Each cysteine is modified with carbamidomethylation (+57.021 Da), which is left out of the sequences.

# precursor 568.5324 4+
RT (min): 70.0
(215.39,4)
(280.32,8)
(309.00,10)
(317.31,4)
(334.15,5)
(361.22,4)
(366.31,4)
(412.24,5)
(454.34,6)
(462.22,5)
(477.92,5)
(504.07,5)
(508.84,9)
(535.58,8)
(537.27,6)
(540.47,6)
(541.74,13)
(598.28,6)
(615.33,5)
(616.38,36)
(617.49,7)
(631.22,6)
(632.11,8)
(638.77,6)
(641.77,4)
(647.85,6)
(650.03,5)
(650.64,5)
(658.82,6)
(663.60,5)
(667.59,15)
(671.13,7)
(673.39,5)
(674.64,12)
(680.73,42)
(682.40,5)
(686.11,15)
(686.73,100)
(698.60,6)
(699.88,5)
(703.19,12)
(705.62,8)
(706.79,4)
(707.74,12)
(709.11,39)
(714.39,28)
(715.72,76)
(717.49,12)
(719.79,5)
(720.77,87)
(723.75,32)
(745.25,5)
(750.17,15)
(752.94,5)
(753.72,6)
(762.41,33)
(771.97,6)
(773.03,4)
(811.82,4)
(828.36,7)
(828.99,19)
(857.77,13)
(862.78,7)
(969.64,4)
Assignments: 334.15 = y2 | 462.22 = y3 | 616.38 = y5 | 309.00 = y5 2+ | 745.25 = y6 | 667.59 = y17 3+ | 715.72 = b13 2+ | 969.64 = b18 2+ | 709.11 = b19 3+ | 686.73 = b12 2+ or y18 3+ | 617.49 = y5 isotope
Suggested sequence: LTGSYKVPYHPEGPEGPKWE
Match confidence: 99%
Modifications: none
Intensity explained: 35%
Bonds covered: 7 of 19
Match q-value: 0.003
Precursor neutral mass: 2270.100 Da
Stretches of unproven order: L1-G3, S4-G13, G16-P17

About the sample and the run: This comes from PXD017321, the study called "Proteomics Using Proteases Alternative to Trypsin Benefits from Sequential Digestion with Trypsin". Organism(s): Schizosaccharomyces pombe OY26. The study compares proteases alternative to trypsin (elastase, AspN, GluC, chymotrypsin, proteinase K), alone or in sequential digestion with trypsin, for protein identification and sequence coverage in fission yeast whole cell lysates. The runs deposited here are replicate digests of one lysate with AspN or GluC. The sample: strain: oy26; material: whole cell lysate; extract: in-gel digest with GluC. Digestion protease: Glu-C. MS/MS on LTQ Orbitrap Elite, fragmentation by CID. MS2 resolution: low (0.5 m/z tolerance).